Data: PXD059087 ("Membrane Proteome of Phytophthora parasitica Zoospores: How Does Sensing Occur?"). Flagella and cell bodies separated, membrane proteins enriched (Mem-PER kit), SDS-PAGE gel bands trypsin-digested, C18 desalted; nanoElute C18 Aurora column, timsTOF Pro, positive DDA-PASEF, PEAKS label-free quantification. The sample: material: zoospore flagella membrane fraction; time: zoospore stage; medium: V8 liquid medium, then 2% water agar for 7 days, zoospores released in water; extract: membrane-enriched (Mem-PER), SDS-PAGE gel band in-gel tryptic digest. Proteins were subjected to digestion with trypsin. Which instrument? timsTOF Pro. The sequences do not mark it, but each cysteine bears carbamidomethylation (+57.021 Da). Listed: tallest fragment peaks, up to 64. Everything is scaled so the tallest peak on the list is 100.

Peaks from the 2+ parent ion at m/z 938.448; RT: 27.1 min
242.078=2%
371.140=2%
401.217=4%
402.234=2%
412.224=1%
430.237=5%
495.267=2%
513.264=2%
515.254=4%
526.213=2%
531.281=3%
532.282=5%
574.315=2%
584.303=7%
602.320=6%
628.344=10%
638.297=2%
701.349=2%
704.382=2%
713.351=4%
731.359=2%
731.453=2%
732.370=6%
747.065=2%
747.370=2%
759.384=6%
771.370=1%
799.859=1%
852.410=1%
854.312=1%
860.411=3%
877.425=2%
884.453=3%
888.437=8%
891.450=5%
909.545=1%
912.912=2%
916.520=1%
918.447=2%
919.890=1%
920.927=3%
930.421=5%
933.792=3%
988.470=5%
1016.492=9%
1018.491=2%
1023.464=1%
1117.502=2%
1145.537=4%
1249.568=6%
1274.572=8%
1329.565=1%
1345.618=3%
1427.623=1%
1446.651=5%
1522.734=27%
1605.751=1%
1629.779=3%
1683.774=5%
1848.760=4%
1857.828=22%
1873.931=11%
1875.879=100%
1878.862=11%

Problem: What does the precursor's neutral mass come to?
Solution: 1874.881 Da, where the mass equals 2 times (m/z − 1.00728).

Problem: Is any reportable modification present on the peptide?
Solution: No, none.

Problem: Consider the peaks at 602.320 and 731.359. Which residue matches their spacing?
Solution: The step is 129.039; glutamate (E) has residue mass 129.043 and matches it.

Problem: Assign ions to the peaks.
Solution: 401.217 = y3, 412.224 = b5-18, 430.237 = b5, 513.264 = b6-18, 515.254 = y4, 531.281 = b6, 584.303 = b7-18, 602.320 = b7, 628.344 = y5, 713.351 = b8-18, 731.359 = b8, 759.384 = y6, 771.370 = y13-18^2, 860.411 = b9, 888.437 = y7, 988.470 = b10, 1016.492 = y8, 1117.502 = b11, 1145.537 = y9, 1274.572 = y10, 1345.618 = y11, 1446.651 = y12, 1683.774 = b16-18, 1875.879 = parent

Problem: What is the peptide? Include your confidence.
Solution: SSAALTAEEQEMLNEPR, 99%

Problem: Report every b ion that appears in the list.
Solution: b5, b6, b7, b8, b9, b10 and b11.

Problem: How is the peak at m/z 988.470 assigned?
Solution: m/z 988.470 is assigned as b10, that is, the first 10 residues (SSAALTAEEQ), charge 1+.